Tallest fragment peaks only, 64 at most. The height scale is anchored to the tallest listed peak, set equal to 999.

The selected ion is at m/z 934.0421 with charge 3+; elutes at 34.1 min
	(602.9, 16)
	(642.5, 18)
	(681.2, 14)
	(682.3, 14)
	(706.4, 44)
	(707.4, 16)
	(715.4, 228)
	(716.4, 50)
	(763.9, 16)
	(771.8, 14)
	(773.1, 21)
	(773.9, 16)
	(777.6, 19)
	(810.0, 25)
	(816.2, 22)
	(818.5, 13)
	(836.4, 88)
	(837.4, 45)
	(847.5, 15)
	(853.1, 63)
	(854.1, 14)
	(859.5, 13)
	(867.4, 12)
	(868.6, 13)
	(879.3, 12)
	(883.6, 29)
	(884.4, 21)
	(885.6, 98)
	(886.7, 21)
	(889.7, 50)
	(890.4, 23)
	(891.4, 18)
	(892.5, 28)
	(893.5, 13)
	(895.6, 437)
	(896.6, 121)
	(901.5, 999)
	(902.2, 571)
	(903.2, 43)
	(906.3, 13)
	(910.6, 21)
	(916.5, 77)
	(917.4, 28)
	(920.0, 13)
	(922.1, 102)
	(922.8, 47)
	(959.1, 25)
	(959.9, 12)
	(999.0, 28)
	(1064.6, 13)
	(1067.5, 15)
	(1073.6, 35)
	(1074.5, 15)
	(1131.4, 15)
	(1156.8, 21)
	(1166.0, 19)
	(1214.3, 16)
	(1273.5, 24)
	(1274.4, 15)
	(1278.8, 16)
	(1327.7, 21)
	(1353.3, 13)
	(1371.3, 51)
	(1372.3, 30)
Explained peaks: y13++ (715.4) | y14++ +D (773.1) | y17++ +DEK (959.1) | y19++ +ND (1073.6) | b12 (1371.3) | b24++ (1327.7) | b24+++ (885.6) | b12-H3PO4 (1273.5) | b12-H3PO4 iso1 (1274.4)
Peptide call: GSLDS[Phospho]DNDDEKDPQHSSNATHHADK (0.60); or GS[Phospho]LDSDNDDEKDPQHSSNATHHADK (0.35)

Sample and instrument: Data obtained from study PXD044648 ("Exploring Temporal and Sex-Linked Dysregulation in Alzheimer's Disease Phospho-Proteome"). Organism: Mus musculus. The sample: material: hippocampus; time: 9 months of age; extract: TiO2-enriched phosphopeptides. Enzyme: trypsin. Acquired on LTQ Orbitrap Elite with CID. Fragment m/z values are accurate only to about 0.5.